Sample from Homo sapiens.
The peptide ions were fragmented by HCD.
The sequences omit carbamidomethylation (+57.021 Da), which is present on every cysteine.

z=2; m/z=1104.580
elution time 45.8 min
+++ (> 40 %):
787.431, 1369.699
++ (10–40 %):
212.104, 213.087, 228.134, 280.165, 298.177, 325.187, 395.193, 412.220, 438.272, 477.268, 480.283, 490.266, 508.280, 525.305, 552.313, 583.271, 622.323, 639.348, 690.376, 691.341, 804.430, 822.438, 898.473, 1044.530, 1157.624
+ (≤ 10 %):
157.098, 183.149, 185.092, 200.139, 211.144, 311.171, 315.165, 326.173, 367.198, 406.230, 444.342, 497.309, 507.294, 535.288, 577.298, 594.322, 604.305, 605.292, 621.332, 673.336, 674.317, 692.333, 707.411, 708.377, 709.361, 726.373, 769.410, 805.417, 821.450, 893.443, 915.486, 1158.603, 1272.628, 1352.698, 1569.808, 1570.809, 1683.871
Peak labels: a2 (157.10); internal PL-CO (183.15); b2 (185.09); internal LN-CO (200.14); internal PL (211.14); internal PN (212.10); internal PD (213.09); internal LN (228.13); b3-H2O (280.17); b3 (298.18); internal PNV (311.17); internal LNS (315.17); internal PLN (325.19); internal IPD (326.17); b4-NH3 (395.19); y4 (406.23); b4 (412.22); internal PLNL (438.27); y5 (477.27); a5 (497.31); b5-H2O (507.29); b5-NH3 (508.28); b5 (525.31); internal PLNLN (552.31); internal PDIEQ (583.27); b6-H2O (621.33); b6-NH3 (622.32); b6 (639.35); y7 (690.38); b7-H2O (708.38); b7-NH3 (709.36); b7 (726.37); y8-H2O (769.41); y8 (787.43); b8-H2O (821.45); b8-NH3 (822.44); y9-NH3 (898.47); y9 (915.49); y10 (1044.53); y11 (1157.62); y12 (1272.63); y13 (1369.70); y15 (1569.81); y15 13C (1570.81); y16 (1683.87)
Sequence: SPLNLNSIPDIEQPNVASATK - almost certain, 99%
Theoretical neutral mass: 2207.1434 Da; Cleavages seen: 15 of 20; Precursor neutral mass: 2207.145 Da; Stretches of unproven order: S1-P2, N15-V16, S18-K21